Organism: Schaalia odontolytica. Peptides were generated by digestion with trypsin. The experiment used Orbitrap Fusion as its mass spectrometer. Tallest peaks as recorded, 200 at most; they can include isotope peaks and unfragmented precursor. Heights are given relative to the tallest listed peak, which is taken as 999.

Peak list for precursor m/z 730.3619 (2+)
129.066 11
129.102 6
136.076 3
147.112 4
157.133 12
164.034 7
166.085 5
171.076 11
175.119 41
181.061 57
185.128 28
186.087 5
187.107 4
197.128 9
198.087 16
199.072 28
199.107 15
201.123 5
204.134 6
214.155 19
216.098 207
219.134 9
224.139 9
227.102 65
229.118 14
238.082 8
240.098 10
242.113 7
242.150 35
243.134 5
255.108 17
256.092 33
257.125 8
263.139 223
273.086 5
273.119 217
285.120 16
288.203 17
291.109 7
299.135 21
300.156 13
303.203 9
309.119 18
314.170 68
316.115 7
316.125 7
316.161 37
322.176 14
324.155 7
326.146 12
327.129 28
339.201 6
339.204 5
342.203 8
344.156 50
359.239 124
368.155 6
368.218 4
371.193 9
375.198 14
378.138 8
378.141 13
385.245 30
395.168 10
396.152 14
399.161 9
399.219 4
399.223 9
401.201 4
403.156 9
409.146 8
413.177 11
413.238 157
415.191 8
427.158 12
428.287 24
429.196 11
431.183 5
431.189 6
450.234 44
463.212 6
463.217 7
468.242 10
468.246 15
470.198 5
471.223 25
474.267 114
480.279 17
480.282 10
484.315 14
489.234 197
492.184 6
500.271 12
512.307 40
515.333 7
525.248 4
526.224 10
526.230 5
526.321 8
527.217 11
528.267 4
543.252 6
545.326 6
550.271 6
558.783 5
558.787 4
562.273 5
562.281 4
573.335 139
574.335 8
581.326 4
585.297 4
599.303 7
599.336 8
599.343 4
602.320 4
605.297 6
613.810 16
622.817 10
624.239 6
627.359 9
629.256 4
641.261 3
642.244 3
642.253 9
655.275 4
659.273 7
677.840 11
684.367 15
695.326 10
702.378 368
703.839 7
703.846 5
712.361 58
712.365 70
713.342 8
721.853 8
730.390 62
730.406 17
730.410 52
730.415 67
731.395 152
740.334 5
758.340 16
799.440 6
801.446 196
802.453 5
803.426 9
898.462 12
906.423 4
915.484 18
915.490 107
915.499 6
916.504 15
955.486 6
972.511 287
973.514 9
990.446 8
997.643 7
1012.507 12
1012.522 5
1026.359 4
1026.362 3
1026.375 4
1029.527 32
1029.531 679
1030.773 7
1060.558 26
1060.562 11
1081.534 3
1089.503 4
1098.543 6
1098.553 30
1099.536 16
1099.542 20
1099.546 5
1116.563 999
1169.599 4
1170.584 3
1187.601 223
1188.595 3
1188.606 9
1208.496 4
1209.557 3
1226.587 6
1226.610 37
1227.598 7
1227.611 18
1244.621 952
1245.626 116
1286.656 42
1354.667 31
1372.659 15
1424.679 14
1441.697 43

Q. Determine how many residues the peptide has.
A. A total of 15 residues.

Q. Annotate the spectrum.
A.
y1 +R 175.119
y2 +L 288.203
y3 +A 359.239
y4 +D 474.267
y5 +V 573.335
y6 +E 702.378
y7 +V 801.446
y8 +N 915.490
y9 +G 972.511
y10 +G 1029.531
y11 +S 1116.563
y11^2 558.787
y12 +A 1187.601
y13 +G 1244.621
y13^2 622.817
b2 +SQ 216.098
b3 +G 273.119
b4 +A 344.156
b5 +S 431.189
b8 +GGN 659.273
b9 +V 758.340
y6-H2O 684.367
y8-NH3 898.462
y9-NH3 955.486
y10-NH3 1012.507
y11-H2O 1098.553
y11-NH3 1099.536
y11-NH3^2 550.271
y12-H2O 1169.599
y12-NH3 1170.584
y12-H2O^2 585.297
y13-H2O 1226.610
y13-NH3 1227.598
y13-H2O^2 613.810
y14-H2O 1354.667
y14-H2O^2 677.840
b2-H2O 198.087
b2-NH3 199.072
b3-H2O 255.108
b3-NH3 256.092
b4-H2O 326.146
b4-NH3 327.129
b5-H2O 413.177
b6-H2O 470.198
b7-H2O 527.217
b8-H2O 641.261
b8-NH3 642.244
b9-H2O 740.334
a4 316.161
parent-NH3^2 721.853
internal GA 129.066
internal AL-CO 157.133
internal AL 185.128
internal QG 186.087
internal VE-CO 201.123
internal VE 229.118
internal QGA 257.125
internal DAL 300.156
internal SGGN 316.125
internal VDAL 399.223
y5 iso1 574.335
y7 iso1 802.453
y9 iso1 973.514
y12 iso1 1188.595
y12 iso1 1188.606
y13-H2O iso1 1227.611
y13 iso1 1245.626

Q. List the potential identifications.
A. SQGASGGNVEVDALR [99%]

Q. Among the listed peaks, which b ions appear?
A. b2, b3, b4, b5, b8 and b9.

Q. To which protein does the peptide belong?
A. Serine hydroxymethyltransferase (glyA, A0A0V8RXU4), residues 397 to 411.

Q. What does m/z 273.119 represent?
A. mz=273.119; ion=b3; description=the first 3 residues (SQG), charge 1+